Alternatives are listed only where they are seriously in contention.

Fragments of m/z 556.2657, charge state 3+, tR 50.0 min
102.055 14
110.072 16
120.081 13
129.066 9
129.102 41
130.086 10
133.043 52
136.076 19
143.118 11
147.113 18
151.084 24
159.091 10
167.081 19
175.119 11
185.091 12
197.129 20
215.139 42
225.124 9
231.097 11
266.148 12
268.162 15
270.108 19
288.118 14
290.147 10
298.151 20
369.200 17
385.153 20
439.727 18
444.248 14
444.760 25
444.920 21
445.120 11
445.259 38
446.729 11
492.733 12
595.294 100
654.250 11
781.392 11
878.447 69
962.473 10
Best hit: ELC[Carbamidomethyl]GTEVPSVPEHGR
Confidence in the match: 90%
Monoisotopic mass: 1665.7781 Da | Precursor error: -1.7 ppm | Explained intensity: 59% | Bond coverage: 5 of 14 | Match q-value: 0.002 | Species: Homo sapiens | Measured neutral mass: 1665.775 Da | Cleavage: one end was not made by the enzyme | Order taken from the database: E1-V7, S9-V10, P11-E12, H13-G14
Explained peaks:
102.055 14 a1
110.072 16 Imm-H
120.081 13 unknown
129.066 9 unknown
129.102 41 unknown
130.086 10 unknown
133.043 52 Imm-C(cam)
136.076 19 unknown
143.118 11 unknown
147.113 18 unknown
151.084 24 unknown
159.091 10 unknown
167.081 19 int(PS-H2O)
175.119 11 y1
185.091 12 int(PS)
197.129 20 int(VP)
215.139 42 a2
225.124 9 b2-H2O
231.097 11 int(TE)
266.148 12 unknown
268.162 15 unknown
270.108 19 int(GTE-H2O)
288.118 14 int(GTE)
290.147 10 unknown
298.151 20 y5++
369.200 17 y3
385.153 20 b3-H2O
439.727 18 y8++
444.248 14 unknown
444.760 25 unknown
444.920 21 unknown
445.120 11 unknown
445.259 38 unknown
446.729 11 unknown
492.733 12 unknown
595.294 100 y5
654.250 11 unknown
781.392 11 y7
878.447 69 y8
962.473 10 unknown

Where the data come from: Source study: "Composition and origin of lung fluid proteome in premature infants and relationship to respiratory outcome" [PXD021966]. The specimen is from Homo sapiens. Recorded for this sample: material: blood plasma; clinical group: intubated premature infant with lung injury. Cleavage enzyme: trypsin. For these measurements the instrument was Q Exactive and fragmentation was done by HCD.